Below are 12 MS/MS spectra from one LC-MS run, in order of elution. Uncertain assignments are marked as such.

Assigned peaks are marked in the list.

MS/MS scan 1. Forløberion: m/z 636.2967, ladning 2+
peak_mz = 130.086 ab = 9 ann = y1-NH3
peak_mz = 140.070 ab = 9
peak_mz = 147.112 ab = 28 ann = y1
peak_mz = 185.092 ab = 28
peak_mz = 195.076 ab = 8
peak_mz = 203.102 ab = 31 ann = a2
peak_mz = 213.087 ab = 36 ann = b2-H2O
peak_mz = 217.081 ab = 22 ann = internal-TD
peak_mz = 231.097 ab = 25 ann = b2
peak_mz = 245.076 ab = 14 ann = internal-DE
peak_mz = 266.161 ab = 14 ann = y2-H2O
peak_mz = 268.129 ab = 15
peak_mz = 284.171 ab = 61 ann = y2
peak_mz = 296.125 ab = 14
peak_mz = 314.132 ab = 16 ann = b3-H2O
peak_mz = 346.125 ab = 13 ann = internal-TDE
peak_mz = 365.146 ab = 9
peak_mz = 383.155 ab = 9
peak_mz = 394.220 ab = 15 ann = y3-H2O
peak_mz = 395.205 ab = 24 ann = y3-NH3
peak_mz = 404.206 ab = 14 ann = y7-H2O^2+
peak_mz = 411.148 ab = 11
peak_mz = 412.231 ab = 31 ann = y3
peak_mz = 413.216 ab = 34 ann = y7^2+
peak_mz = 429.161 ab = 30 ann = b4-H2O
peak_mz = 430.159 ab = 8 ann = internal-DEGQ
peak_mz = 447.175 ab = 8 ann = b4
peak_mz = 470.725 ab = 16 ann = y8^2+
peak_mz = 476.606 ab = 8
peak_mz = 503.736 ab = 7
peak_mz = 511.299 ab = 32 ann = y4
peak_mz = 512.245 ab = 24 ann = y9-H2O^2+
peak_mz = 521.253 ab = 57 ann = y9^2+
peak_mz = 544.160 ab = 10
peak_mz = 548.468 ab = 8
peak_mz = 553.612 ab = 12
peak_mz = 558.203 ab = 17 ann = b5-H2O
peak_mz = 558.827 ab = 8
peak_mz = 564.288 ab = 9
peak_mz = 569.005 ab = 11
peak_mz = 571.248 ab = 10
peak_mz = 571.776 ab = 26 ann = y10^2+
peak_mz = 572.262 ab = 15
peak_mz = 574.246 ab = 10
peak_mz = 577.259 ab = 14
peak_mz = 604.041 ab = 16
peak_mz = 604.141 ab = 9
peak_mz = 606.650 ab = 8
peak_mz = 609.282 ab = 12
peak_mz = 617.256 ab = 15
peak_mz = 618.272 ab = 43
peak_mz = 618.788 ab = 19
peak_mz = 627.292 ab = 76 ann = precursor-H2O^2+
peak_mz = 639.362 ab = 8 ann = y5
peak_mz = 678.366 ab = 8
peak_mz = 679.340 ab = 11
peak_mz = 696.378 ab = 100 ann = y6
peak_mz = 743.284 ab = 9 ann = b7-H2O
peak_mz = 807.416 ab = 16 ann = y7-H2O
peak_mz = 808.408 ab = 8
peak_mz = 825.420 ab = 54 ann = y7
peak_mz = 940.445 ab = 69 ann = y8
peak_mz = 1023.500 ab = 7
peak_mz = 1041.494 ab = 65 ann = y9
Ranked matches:
  ETTDEGQVQHK (prob. 0.99)
Modified residues: none; Precursor error: -0.1 ppm; Observed mass: 1270.579 Da; Order not fixed by the main ion series: none

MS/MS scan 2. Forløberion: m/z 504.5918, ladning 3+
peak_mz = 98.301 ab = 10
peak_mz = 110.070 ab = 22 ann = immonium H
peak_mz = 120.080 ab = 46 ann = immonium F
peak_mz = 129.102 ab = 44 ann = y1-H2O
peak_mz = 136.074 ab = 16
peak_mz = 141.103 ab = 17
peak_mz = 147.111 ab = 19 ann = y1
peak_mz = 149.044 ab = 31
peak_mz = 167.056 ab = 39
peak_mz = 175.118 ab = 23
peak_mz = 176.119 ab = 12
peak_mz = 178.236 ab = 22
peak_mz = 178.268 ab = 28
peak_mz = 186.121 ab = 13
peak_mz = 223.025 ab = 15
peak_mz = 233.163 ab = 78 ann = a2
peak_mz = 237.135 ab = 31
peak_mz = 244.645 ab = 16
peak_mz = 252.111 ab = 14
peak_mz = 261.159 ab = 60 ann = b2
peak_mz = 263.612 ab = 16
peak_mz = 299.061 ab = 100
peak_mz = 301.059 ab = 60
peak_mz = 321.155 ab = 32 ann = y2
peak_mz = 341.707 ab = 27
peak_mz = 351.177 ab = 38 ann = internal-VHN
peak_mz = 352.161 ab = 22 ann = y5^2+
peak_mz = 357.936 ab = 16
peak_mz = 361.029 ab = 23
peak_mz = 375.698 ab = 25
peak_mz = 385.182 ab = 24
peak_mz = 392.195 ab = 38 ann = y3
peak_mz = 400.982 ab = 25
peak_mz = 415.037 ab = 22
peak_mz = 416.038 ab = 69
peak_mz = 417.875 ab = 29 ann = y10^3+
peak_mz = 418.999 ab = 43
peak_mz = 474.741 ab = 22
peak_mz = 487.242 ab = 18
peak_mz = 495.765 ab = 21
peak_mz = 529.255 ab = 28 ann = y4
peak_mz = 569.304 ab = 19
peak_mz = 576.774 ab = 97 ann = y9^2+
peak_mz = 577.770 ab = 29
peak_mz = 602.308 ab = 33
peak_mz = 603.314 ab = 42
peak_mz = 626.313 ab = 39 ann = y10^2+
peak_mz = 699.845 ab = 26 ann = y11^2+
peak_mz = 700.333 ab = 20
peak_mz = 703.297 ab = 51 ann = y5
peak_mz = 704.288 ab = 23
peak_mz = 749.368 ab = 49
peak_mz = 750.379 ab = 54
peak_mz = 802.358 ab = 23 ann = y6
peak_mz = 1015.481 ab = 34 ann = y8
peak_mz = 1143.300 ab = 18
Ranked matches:
  LFVHNVVC[+71.0371]HAC[+71.0371]K (prob. 0.90)
Observed mass: 1510.754 Da

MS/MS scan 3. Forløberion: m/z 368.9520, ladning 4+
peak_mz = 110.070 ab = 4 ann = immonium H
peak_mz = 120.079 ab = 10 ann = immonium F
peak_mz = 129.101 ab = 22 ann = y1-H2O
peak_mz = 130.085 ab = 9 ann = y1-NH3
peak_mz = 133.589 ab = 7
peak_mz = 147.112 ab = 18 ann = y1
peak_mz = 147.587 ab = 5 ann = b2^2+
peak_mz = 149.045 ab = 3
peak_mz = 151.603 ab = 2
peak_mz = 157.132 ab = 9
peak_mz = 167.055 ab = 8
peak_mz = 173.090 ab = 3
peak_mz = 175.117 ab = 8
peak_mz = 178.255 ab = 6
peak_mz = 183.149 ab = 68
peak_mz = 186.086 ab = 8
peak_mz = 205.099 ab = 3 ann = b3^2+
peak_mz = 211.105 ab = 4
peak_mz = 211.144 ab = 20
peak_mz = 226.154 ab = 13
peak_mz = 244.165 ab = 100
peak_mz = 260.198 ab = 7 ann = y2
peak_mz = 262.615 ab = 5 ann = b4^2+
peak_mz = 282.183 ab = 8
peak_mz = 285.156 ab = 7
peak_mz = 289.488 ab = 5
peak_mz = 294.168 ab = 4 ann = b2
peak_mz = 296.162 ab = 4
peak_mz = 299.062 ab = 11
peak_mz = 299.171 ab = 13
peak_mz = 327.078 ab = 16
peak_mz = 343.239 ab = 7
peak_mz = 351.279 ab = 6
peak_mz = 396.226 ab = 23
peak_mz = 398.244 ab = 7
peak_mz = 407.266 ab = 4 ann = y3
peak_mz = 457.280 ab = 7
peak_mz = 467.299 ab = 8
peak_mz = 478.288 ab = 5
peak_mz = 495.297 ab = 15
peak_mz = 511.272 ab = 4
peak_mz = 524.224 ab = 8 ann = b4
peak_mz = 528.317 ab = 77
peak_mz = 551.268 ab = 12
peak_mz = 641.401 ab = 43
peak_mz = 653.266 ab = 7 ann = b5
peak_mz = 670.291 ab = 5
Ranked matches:
  RHDDEKLTAFLK (prob. 0.90)
Modified residues: none; Precursor error: +0.4 ppm; Observed mass: 1471.779 Da; Order not fixed by the main ion series: R1-H2, K6-A9

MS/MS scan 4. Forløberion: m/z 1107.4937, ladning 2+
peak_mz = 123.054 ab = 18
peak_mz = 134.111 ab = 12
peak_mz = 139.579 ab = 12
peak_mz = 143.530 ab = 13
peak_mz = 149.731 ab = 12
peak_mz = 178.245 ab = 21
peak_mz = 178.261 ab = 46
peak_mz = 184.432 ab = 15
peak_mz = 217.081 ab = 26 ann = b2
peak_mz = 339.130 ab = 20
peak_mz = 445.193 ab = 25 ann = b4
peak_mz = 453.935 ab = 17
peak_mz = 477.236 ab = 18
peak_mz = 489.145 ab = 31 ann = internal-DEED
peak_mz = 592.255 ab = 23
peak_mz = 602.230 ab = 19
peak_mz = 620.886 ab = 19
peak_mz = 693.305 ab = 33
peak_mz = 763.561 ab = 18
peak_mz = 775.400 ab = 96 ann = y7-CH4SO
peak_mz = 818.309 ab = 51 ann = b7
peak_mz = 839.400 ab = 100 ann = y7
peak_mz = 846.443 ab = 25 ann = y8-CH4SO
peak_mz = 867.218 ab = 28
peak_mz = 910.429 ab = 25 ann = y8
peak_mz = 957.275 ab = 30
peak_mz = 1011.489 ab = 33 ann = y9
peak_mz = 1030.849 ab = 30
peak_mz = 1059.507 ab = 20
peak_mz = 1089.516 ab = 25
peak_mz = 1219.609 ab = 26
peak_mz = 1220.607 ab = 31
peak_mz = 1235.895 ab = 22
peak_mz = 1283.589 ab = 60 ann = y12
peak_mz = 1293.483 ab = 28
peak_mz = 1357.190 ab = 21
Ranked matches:
  TDLDEEDISNATAPM[Oxidation]M[Oxidation]VTTK (prob. 0.90)
Modified residues: oxidation on M15 and oxidation on M16; Precursor error: +0.6 ppm; Observed mass: 2212.973 Da; Order not fixed by the main ion series: T1-D2, L3-D4, E5-D7, S9-A11, P14-K20

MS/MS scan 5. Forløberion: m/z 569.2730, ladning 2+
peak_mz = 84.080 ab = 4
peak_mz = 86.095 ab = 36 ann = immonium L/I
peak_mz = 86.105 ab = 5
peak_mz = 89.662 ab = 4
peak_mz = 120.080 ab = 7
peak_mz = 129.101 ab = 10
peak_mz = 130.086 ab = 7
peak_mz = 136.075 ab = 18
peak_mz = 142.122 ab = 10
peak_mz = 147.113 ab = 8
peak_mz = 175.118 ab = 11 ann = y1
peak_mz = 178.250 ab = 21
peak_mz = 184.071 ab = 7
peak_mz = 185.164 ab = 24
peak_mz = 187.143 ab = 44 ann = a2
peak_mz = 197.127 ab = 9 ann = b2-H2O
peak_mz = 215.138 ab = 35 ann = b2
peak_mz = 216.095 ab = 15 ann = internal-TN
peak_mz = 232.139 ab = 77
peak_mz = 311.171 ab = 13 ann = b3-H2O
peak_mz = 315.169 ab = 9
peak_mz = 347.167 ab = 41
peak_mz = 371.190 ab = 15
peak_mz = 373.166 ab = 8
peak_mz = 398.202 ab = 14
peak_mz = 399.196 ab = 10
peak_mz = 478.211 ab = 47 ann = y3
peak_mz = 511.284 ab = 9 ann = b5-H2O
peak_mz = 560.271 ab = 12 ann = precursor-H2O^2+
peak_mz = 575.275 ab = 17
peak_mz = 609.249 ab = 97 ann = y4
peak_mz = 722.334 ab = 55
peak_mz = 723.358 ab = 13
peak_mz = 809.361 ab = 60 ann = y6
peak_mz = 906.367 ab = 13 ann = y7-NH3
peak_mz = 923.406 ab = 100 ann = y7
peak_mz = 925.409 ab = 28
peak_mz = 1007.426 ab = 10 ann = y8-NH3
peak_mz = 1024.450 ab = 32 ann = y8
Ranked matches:
  LTNLSMEC[+71.0371]R (prob. 0.45)
  LTNSLMEC[+71.0371]R (prob. 0.45)
Observed mass: 1136.531 Da

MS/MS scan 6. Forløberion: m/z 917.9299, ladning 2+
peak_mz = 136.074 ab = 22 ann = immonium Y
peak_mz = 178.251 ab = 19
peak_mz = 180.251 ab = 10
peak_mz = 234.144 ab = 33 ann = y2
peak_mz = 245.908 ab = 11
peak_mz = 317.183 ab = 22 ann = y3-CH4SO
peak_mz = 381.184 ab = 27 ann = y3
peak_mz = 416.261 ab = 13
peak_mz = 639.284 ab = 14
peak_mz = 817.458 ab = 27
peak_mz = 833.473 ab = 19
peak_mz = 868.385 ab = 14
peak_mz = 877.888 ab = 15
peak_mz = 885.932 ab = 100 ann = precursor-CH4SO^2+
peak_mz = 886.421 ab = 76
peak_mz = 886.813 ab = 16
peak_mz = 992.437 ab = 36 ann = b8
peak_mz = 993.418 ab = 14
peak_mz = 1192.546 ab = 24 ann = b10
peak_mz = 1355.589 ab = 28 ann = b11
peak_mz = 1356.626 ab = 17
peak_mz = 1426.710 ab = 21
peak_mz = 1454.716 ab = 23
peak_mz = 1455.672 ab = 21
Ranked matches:
  LSEERDFDVTYVM[Oxidation]SK (prob. 0.90)
Modified residues: oxidation on M13; Precursor error: -0.1 ppm; Observed mass: 1833.845 Da; Order not fixed by the main ion series: L1-D8, V9-T10, S14-K15

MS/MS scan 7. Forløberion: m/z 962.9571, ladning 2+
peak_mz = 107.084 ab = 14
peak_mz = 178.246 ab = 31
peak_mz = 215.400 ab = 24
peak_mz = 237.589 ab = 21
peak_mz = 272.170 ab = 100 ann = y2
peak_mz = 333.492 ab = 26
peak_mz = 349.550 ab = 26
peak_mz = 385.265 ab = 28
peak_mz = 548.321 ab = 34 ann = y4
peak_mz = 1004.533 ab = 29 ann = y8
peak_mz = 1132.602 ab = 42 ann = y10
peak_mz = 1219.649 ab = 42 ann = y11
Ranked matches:
  IDTDNM[Oxidation]SGAQNLTYIPR (prob. 0.90)
Modified residues: oxidation on M6; Precursor error: +0.0 ppm; Observed mass: 1923.900 Da; Order not fixed by the main ion series: I1-M6, G8-A9, Q10-T13, Y14-I15, P16-R17

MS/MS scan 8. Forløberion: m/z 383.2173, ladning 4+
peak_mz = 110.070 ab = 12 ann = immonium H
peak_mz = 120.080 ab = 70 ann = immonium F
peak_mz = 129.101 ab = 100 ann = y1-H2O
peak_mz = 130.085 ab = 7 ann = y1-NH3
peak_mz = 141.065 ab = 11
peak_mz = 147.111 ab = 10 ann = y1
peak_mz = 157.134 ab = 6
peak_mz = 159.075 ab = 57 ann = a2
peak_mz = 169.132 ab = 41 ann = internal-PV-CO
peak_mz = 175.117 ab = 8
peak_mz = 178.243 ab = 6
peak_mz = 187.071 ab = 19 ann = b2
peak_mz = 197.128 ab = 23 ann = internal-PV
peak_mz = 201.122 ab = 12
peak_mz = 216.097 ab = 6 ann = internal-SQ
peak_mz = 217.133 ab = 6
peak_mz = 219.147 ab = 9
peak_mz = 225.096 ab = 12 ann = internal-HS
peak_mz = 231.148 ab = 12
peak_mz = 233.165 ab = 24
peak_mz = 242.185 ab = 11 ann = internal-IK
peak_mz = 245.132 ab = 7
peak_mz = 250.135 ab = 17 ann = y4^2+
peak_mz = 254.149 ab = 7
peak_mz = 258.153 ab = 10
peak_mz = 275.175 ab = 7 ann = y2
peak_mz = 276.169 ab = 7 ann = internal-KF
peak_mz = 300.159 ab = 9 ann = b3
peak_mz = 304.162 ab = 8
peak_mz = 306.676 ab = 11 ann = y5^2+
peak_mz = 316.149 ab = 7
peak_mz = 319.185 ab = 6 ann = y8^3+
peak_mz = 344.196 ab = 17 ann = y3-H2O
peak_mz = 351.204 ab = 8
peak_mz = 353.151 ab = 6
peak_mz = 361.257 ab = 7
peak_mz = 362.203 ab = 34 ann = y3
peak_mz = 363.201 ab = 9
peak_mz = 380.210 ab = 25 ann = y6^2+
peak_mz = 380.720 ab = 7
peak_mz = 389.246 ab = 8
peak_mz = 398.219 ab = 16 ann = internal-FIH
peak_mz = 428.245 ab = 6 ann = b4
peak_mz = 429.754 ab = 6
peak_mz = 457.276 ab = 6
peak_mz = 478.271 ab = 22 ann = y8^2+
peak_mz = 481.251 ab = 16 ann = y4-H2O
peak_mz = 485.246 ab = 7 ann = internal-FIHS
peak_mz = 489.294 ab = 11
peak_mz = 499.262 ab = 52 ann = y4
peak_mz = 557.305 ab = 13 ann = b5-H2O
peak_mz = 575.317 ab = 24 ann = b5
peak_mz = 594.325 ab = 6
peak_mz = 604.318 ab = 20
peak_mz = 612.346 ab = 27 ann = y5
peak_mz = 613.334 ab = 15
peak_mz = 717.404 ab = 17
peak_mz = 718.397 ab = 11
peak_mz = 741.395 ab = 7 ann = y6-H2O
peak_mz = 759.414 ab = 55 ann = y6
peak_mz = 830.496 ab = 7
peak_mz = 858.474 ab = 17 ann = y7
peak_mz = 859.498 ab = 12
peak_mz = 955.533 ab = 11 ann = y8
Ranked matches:
  DAIKFPVFIHSQK (prob. 0.99)
Modified residues: none; Precursor error: -0.1 ppm; Observed mass: 1528.840 Da; Order not fixed by the main ion series: D1-A2

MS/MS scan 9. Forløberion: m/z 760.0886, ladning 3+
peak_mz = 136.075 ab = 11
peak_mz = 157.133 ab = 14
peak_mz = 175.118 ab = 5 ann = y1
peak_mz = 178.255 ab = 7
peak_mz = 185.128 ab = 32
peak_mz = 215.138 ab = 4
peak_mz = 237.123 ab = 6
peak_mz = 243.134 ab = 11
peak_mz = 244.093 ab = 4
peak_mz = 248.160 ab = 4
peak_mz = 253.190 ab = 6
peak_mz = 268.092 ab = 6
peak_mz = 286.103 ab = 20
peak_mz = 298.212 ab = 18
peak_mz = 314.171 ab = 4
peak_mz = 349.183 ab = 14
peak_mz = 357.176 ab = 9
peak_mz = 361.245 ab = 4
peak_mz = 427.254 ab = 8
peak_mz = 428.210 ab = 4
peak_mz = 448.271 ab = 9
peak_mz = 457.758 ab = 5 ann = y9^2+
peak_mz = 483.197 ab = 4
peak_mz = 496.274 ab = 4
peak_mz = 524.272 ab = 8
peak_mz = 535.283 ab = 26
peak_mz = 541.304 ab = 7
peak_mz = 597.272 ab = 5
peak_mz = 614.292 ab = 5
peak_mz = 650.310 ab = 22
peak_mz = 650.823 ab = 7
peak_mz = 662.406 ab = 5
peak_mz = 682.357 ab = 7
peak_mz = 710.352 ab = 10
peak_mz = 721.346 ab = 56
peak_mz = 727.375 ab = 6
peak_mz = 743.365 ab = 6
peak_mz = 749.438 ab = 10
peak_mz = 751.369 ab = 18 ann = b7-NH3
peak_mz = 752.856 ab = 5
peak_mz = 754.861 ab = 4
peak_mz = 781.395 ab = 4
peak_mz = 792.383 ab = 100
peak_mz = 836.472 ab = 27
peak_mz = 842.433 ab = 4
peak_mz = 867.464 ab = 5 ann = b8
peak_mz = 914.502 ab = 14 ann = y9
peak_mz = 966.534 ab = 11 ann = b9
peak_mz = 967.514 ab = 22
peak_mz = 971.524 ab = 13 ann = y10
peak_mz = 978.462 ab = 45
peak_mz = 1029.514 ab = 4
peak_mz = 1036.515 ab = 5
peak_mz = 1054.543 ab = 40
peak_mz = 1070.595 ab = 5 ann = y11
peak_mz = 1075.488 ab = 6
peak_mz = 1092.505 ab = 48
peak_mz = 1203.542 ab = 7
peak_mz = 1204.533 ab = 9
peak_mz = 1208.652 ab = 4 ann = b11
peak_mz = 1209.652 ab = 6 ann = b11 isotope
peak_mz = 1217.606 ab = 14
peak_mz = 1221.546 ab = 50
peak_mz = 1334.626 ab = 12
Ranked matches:
  AQIRPSDVVLEVGPGTGNLTVR (prob. 0.90)
Modified residues: none; Precursor error: -0.1 ppm; Observed mass: 2277.244 Da; Order not fixed by the main ion series: A1-V8, L10-E11, P14-V21
Likely also present: RDGVLDSVTDQDSKDSTYSMSSTLSLTK/4 at m/z 759.86, with y2 248.160, y3 361.245, b5 541.304, y6 662.406, b7 743.365, y7 749.438, y8 836.472, b8 842.433, y9 967.514, y10 1054.543, y11 1217.606

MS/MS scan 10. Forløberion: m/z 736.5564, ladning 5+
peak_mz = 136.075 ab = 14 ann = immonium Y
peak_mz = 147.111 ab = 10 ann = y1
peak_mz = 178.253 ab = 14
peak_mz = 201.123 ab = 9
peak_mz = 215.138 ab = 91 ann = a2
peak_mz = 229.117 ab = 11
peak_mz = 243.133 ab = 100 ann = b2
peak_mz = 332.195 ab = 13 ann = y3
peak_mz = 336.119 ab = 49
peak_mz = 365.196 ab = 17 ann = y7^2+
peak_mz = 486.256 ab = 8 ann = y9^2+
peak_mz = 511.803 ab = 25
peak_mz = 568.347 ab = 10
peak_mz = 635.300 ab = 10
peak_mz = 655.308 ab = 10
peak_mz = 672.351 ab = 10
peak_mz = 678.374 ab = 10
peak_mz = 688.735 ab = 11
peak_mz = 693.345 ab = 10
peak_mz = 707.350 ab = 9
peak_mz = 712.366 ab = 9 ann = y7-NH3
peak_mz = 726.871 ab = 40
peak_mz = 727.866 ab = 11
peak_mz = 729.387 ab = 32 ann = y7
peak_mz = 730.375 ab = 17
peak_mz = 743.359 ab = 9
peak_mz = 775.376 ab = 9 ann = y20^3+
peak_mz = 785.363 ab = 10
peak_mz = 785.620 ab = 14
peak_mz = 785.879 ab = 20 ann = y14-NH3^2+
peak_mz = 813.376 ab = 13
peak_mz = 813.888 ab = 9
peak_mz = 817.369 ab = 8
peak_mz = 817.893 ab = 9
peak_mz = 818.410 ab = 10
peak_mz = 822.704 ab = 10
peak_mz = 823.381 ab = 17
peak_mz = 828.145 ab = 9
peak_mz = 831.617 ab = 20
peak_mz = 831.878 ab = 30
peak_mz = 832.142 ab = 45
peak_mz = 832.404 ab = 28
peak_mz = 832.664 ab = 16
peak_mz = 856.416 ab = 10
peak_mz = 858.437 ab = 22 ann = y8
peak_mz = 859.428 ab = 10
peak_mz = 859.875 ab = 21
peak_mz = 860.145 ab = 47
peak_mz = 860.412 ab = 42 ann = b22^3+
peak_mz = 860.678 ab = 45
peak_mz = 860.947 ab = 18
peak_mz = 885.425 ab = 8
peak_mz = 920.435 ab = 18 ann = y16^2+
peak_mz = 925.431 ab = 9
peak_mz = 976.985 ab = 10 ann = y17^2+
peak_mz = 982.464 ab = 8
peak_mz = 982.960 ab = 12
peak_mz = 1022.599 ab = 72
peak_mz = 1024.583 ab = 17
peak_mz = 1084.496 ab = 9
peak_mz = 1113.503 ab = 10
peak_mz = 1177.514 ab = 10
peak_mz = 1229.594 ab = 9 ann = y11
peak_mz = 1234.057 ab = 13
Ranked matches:
  LELGQGQYHSIEHYALHDNIMEEIEGPKDANK (prob. 0.90)
Modified residues: none; Precursor error: +1.0 ppm; Observed mass: 3677.746 Da; Order not fixed by the main ion series: L1-E2, L3-E12, H13-A15, H17-M21, G26-D29, A30-N31

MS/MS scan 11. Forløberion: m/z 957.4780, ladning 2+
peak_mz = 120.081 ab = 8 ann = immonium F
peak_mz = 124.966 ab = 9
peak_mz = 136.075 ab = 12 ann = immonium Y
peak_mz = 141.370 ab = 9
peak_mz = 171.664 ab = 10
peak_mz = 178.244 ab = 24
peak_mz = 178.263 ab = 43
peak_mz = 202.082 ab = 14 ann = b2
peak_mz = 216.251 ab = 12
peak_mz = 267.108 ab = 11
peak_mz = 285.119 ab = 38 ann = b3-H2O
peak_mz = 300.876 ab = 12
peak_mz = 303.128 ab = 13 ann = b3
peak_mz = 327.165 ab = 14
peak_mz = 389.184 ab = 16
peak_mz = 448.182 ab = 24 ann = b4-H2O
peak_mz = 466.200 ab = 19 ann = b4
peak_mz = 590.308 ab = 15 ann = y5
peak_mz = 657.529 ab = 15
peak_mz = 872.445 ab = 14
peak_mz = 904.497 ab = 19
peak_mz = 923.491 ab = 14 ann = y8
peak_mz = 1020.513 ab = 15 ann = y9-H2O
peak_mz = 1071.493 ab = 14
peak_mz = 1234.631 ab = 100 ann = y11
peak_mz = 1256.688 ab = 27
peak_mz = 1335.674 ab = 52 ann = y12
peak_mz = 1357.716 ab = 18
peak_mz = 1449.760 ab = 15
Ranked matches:
  NSTYITPVDSFVNLSEK (prob. 0.90)
Modified residues: none; Precursor error: -0.2 ppm; Observed mass: 1912.941 Da; Order not fixed by the main ion series: N1-S2, P7-D9, S10-V12, N13-K17

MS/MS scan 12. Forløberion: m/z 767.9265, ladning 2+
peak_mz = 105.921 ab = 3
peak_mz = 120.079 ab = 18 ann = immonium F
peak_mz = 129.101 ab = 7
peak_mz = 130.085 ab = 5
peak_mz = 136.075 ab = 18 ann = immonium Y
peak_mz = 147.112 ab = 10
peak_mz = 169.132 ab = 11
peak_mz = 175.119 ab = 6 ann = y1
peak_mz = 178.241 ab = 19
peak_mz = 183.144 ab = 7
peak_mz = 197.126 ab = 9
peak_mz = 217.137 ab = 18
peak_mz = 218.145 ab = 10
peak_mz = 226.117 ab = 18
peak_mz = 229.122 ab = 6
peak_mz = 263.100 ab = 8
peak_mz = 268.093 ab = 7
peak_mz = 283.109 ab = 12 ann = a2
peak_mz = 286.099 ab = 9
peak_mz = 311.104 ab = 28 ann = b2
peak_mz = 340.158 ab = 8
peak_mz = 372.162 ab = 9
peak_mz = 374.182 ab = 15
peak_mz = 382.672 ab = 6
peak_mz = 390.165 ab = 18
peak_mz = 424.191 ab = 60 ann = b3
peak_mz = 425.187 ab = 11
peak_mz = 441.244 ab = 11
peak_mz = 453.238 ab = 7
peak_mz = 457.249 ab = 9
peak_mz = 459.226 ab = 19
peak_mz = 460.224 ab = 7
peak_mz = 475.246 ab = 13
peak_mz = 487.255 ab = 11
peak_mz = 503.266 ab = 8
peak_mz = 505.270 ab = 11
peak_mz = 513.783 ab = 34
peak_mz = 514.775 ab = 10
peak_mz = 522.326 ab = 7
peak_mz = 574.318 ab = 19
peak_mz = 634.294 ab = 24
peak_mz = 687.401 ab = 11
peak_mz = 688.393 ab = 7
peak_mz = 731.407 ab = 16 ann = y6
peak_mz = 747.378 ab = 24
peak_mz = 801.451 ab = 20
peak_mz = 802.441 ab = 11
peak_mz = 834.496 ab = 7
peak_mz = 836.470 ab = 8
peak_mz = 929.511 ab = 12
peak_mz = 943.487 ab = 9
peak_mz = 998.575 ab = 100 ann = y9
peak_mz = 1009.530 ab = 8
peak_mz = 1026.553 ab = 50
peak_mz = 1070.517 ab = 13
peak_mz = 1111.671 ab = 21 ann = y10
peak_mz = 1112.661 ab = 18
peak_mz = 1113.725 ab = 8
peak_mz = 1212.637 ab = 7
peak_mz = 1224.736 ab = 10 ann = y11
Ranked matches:
  M[Oxidation]YILPGIPQLFAR (prob. 0.90)
Modified residues: oxidation on M1; Precursor error: +0.4 ppm; Observed mass: 1533.838 Da; Order not fixed by the main ion series: M1-Y2, P5-I7, P8-A12

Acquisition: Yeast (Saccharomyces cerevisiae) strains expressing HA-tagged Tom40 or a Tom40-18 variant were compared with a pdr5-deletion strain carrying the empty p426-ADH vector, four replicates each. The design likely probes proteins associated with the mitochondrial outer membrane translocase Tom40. Sample details: organism: Saccharomyces cerevisiae. Proteolysis was carried out with trypsin. Precursors were fragmented using HCD.